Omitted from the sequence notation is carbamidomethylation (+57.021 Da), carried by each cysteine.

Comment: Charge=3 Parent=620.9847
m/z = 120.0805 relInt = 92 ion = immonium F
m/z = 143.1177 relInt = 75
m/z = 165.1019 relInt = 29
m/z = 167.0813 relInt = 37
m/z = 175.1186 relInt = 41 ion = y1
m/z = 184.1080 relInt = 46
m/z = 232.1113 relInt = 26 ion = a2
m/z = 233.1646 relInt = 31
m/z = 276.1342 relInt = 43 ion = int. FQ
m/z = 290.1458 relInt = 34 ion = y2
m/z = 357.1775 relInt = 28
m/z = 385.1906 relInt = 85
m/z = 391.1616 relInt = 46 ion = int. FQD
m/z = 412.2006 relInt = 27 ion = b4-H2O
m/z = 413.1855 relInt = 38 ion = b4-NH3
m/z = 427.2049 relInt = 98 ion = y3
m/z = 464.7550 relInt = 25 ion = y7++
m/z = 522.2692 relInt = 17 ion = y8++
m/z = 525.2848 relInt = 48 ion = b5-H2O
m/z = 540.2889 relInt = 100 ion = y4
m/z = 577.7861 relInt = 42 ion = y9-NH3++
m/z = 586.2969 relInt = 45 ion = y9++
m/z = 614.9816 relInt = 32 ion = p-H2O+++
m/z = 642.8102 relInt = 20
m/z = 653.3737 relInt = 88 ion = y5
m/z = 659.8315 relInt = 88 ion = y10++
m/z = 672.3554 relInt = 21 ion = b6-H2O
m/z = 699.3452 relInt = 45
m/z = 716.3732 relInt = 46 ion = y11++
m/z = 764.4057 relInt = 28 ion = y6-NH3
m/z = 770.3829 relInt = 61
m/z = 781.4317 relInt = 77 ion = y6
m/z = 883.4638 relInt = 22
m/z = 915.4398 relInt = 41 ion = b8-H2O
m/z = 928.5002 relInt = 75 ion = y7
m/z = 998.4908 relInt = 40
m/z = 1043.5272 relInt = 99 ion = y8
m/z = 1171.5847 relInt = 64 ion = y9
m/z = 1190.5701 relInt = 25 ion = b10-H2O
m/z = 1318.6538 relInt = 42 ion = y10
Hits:
#1 QMGIIFQDFQLLHDR [secure]
Modified residues: none | Elemental formula: C84H129N23O23S | Bond coverage: 11 of 14 | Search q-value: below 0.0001 | Neutral mass: 1859.932 Da | Order taken from the database: Q1-I4
Likely interfering peptide: AGLDLAFNFGSK (2+, m/z 620.32): b4 357.1775, y6 699.3452, y7 770.3829, y8 883.4638, y9 998.4908

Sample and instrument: Biological source: Prevotella intermedia ATCC 25611 = DSM 20706. Recorded for this sample: strain: ATCC 25611. The proteins had been digested by trypsin. The spectra were recorded on Orbitrap Fusion Lumos.